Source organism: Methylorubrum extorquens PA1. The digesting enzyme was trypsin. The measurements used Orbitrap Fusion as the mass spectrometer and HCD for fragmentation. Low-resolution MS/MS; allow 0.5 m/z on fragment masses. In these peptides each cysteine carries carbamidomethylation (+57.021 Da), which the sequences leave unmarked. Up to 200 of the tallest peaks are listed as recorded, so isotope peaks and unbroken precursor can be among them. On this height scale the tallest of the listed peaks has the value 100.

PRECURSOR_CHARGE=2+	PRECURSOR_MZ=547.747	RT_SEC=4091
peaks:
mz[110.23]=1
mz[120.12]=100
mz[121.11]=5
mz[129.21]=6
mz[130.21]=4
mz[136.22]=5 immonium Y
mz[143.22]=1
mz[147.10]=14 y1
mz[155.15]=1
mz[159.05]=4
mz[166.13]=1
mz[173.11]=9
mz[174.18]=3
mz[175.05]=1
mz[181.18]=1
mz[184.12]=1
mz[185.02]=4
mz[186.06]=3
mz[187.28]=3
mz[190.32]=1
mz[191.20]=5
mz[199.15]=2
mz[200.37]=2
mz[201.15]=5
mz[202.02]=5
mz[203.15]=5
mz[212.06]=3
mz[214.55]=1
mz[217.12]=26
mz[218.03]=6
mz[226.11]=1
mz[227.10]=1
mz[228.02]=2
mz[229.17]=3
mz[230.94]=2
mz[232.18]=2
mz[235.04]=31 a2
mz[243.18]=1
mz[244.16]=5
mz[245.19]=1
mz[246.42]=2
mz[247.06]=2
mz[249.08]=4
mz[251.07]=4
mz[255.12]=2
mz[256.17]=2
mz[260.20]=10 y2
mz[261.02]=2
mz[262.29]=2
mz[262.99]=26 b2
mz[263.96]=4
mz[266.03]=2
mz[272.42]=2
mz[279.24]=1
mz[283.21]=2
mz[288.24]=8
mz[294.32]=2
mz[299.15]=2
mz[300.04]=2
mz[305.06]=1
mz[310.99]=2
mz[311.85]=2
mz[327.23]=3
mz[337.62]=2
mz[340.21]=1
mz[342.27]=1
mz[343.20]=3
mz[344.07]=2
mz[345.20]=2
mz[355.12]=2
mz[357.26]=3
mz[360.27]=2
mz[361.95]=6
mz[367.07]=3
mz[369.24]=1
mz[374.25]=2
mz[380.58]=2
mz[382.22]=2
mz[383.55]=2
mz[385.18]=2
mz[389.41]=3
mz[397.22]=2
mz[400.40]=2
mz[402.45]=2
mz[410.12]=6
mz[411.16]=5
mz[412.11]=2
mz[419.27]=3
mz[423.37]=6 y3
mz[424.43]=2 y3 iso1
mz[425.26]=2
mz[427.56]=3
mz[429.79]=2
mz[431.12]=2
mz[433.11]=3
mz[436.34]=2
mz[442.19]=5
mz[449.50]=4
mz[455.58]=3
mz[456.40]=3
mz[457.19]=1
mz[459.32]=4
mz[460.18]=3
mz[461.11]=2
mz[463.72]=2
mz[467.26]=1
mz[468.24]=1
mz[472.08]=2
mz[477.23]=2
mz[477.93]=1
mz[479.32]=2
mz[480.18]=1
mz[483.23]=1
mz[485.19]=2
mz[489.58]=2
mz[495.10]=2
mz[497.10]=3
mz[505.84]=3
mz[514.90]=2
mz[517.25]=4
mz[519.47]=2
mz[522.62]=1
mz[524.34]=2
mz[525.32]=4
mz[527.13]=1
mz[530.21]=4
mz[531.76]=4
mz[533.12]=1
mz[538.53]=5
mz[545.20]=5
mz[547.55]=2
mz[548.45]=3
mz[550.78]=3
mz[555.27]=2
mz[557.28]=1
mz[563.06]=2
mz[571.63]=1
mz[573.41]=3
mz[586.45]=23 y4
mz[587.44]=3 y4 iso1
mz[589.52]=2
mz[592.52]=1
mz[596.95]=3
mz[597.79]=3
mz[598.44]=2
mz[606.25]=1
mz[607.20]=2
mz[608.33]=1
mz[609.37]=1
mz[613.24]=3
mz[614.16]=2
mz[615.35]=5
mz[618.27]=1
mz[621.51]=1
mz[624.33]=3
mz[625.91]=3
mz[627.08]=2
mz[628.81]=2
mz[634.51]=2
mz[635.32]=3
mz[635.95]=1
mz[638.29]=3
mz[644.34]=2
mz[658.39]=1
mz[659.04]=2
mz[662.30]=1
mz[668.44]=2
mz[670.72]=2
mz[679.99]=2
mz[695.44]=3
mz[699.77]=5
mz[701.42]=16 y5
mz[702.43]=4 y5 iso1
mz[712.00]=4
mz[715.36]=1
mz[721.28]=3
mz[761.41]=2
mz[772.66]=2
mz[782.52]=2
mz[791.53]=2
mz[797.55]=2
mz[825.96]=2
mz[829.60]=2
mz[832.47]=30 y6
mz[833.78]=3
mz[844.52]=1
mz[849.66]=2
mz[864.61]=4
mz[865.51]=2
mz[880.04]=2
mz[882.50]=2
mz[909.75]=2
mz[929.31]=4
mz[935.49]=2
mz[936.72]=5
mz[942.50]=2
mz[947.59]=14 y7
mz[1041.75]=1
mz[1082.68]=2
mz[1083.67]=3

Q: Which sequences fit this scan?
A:
1. FDMDYYLK [0.99]

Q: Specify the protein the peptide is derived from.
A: Uncharacterized protein (TK0001_3166, A0A2N9AR11), residues 16 to 23; number of other genes with the same peptide: 2.

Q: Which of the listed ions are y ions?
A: y1, y2, y3, y4, y5, y6 and y7.